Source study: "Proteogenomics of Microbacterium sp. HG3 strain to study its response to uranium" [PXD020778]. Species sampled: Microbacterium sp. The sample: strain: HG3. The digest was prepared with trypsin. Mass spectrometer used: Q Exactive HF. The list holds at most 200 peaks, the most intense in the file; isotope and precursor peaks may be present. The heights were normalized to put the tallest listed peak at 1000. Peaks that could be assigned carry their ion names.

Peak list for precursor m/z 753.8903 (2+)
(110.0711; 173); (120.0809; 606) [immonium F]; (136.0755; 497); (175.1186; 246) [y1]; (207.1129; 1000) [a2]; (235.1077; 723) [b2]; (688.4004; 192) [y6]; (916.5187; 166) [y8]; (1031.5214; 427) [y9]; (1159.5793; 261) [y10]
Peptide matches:
1. SFLQDDILTAVQ[Deamidated]R [strong]
Formula: C66H107N17O23
Monoisotopic mass: 1505.7726 Da
Matched intensity: 84%
Bond coverage: 6 of 12
Precursor neutral mass: 1505.766 Da